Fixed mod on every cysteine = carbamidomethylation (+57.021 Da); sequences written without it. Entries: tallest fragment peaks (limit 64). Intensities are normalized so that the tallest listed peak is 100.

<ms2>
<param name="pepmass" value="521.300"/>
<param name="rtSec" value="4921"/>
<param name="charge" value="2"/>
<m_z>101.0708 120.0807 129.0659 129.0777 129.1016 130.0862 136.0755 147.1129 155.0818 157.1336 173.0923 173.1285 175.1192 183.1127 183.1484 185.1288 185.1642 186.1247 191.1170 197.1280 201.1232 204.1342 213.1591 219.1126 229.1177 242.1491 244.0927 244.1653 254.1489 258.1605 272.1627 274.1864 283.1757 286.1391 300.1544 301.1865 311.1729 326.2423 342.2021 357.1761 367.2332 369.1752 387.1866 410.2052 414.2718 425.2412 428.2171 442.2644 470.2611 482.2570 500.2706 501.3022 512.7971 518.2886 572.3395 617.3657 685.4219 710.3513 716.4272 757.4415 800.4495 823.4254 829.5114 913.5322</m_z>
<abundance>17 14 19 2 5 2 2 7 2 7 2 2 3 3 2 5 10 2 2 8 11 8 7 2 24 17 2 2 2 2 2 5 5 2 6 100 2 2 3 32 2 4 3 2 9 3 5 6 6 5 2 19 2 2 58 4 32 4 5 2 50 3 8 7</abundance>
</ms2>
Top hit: GALDIASLPGK (0.99)
Modified residues: none
Share of listed intensity explained: 79%
Bond coverage: 9 of 10
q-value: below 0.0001
Neutral mass: 1040.585 Da
Stretches of unproven order: G1-A2
Ions assigned: 301.19: y3, 572.34: y6, 800.45: y8, 357.18: b4, 685.42: y7, 229.12: internal LD, 129.07: b2, 501.30: y5, 242.15: b3, 101.07: a2, 201.12: internal SL, 414.27: y4, 204.13: y2, 913.53: y9, 157.13: internal AL-CO, 147.11: y1, 470.26: b5, 300.15: internal ALD, 442.26: a5, 185.13: internal AL, 129.10: y1-H2O, 283.18: y3-H2O, 342.20: internal LDI, 387.19: internal DIAS, 183.11: internal SL-H2O, 130.09: y1-NH3, 155.08: internal PG, 186.12: y2-H2O, 173.13: internal SL-CO
Likely interfering peptide: VLLVVNVASK, charge 2, m/z 521.34; its peaks: 213.16: b2, 326.24: b3, 518.29: y5, 716.43: y7, 829.51: y8

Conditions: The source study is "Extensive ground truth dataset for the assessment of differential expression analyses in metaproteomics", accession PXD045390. Proteins were proteolysed with trypsin. Instrument and fragmentation method: Orbitrap Exploris 480, HCD.